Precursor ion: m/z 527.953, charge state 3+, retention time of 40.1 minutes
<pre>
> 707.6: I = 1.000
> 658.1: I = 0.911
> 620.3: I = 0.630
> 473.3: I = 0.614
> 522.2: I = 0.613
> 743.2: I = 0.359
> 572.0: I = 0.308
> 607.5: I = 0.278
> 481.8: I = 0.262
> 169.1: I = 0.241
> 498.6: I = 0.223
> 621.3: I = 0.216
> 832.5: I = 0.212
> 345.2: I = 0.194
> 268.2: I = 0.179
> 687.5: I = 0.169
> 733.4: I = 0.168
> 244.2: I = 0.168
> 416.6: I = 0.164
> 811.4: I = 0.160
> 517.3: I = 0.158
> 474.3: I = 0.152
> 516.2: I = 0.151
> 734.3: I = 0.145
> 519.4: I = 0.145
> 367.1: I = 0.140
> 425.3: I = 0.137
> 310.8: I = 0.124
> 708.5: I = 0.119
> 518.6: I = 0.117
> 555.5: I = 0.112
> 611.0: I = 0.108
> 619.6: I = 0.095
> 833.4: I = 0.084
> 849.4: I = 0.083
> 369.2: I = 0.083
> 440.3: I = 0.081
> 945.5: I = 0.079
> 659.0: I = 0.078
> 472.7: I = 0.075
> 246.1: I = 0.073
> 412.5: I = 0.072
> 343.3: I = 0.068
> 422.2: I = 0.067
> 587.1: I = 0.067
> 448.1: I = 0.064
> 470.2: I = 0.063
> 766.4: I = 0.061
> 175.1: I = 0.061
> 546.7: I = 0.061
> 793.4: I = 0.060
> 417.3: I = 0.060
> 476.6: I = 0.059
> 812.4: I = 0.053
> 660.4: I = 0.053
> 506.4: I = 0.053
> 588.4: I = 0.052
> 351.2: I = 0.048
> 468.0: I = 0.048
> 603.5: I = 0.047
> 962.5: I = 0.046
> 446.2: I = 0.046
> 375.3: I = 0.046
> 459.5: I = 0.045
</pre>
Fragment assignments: 620.3 [y5] | 473.3 [y4] | 522.2 [parent-H2O+++] | 169.1 [b3++] | 832.5 [y7] | 345.2 [y3] | 733.4 [y6] | 474.3 [y4 iso1] | 425.3 [b7++] | 310.8 [y5++] | 555.5 [b9++] | 619.6 [b10++] | 833.4 [y7 iso1] | 849.4 [b7] | 945.5 [b8-NH3] | 246.1 [y2] | 175.1 [y1] | 962.5 [b8]
Matches:
1. QAHHFEVLFQVAR: 90%
Chemical formula: C73H108N22O18
Bond coverage: 8 of 12
Protein: Arginine--tRNA ligase (argS, A0A9X5LTM4)
Residues: 357-369
Organism: Cutibacterium granulosum
Observed mass: 1580.837 Da
Order not fixed by the main ion series: Q1-H3, H4-E6

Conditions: Species sampled: Cutibacterium granulosum DSM 20700. Digestion enzyme: trypsin. Tandem mass spectra were obtained on Orbitrap Fusion Lumos by means of CID fragmentation. MS2 resolution: low (0.5 m/z tolerance).